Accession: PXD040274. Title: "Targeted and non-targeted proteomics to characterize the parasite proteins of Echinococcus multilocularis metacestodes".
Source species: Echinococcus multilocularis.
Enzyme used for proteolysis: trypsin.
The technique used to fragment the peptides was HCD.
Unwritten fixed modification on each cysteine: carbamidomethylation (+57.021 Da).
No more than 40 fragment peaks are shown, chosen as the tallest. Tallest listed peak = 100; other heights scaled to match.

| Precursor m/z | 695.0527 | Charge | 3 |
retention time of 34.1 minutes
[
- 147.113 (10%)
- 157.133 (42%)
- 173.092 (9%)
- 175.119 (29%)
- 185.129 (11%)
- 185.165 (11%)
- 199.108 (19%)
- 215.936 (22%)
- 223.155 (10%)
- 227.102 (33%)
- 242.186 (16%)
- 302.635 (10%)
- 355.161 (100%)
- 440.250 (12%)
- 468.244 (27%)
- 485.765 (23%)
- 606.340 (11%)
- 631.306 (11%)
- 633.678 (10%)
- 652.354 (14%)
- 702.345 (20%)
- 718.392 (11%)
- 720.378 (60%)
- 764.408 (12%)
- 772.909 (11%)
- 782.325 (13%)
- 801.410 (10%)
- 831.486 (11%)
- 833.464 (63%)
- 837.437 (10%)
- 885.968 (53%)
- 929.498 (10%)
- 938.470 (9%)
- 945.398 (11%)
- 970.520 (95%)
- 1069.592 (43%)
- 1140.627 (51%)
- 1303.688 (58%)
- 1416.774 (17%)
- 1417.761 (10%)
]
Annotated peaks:
a2	157.133
y1	175.119
b2	185.129
int. PE-CO	199.108
int. PE	227.102
int. LK	242.186
int. PEQ	355.161
int. PEQI	468.244
y8++	485.765
y5	606.340
int. PEQIY	631.306
y16+++	633.678
y11++	652.354
int. PEQIYA	702.345
y6	720.378
y13-NH3++	764.408
y7	833.464
y14++	837.437
y15++	885.968
y8	970.520
y9	1069.592
y10	1140.627
y11	1303.688
y12	1416.774
Sequence: ALKPEQIYAVHINNGFLR
Estimated confidence: near certain, 99%
Close rivals: none
Chemical formula: C96H151N27O25 | Error: -0.6 ppm | Matched intensity: 82% | Backbone bonds with an ion: 12 of 17 | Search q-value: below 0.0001 | Protein's organism: Echinococcus multilocularis